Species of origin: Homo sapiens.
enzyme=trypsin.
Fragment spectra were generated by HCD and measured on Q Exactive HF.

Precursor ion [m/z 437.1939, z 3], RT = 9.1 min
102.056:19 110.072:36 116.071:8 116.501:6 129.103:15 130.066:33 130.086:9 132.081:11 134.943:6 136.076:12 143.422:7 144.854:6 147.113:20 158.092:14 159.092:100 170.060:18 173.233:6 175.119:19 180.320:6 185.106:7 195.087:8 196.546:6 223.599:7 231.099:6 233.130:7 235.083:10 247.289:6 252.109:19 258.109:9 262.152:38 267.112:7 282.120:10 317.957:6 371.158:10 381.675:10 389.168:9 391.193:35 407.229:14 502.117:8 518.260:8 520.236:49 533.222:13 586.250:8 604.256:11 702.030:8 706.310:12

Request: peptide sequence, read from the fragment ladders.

Neutral precursor mass: 1308.560 Da, from m/z 437.1939 at charge 3+.

y ladder as read from the C-terminus, with water plus a proton (19.018) as the base:
y1 175.119: +156.101 = R
y2 262.152: +87.033 = S
y3 391.193: +129.041 = maybe E
y4 520.236: +129.043 = E
y5 706.310: +186.074 = W
MH+ minus the last y ion: 603.26 = unidentified residues

b series, N-terminal end first, starting from the mass of a proton (1.007):
b2 252.109: +251.102 = a gap that may be H + N (this step gives no order)
b3 389.168: +137.059 = H
b5 533.222: +144.054 = a gap that may be G + S (this step gives no order)
b6 604.256: +71.034 = A

What the steps support is (251.102 Da)H(144.054 Da)AWE(129.041 Da)SR; they leave the rest open.

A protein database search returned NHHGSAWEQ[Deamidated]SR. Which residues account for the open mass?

Gap 251.102 -> NH (251.102)
Gap 144.054 -> GS (144.053)
Gap 129.041 -> Q[Deamidated] (129.043)
Peptide mass: 1308.560 Da (calculated).

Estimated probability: 0.99
Ions assigned: E immonium at 102.056, H immonium at 110.072, y1-17 at 158.092, W immonium at 159.092, y1 at 175.119, b3^2 at 195.087, b4^2 at 223.599, b2-17 at 235.083, b2 at 252.109, b5-18^2 at 258.109, y2 at 262.152, b5^2 at 267.112, internal-HGS at 282.120, b3-18 at 371.158, b3 at 389.168, y3 at 391.193, y4 at 520.236, b5 at 533.222, b6-18 at 586.250, b6 at 604.256, y5 at 706.310